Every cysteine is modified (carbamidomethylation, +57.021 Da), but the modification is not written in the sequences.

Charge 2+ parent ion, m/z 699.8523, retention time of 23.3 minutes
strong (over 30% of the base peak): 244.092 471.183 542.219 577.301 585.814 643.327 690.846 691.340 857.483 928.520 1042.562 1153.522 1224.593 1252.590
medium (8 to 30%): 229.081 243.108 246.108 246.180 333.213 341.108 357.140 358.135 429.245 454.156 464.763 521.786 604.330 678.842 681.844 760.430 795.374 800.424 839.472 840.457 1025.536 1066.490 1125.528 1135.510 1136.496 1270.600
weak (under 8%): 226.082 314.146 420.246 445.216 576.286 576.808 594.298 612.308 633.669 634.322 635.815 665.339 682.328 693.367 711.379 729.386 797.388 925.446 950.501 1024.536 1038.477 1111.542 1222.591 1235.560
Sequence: (ac)-ADQNAPRPSSSVK 0.99
Chemical formula: C57H95N19O22; Theoretical neutral mass: 1397.6899 Da; Explained intensity: 84%; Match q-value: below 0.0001; Protein match: Vacuolar protein sorting-associated protein 21-like protein (CTHT_0070620, G0SHN0); Residues: 2-14; Taxon: Chaetomium thermophilum; Residues the ladder does not order: P8-S9
Marked peaks: b2 229.081, internal-QN 243.108, internal-DQ 244.092, y2 246.180, internal-QNA 314.146, y3 333.213, b3 357.140, internal-DQN 358.135, y4 420.246, y8(2+) 429.245, b4-17 454.156, y9(2+) 464.763, b4 471.183, y10(2+) 521.786, b5 542.219, y11-18(2+) 576.808, y11-17(2+) 577.301, y11(2+) 585.814, y6 604.330, internal-PRPSSS 612.308, y12-18(2+) 634.322, y12(2+) 643.327, precursor-18(2+) 690.846, precursor-17(2+) 691.340, y7 760.430, b7 795.374, y8-18 839.472, y8-17 840.457, y8 857.483, y9 928.520, y10-17 1025.536, y10 1042.562, b10 1066.490, a11 1125.528, b11-18 1135.510, b11-17 1136.496, b11 1153.522, a12 1224.593, b12-17 1235.560, b12 1252.590

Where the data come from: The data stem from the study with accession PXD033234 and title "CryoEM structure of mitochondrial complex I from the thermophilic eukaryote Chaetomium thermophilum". This sample is of Thermochaetoides thermophila origin. Experimental condition: material: purified mitochondrial complex I. Proteins were proteolysed with trypsin. Precursors were fragmented using HCD; instrument: Orbitrap Fusion Lumos.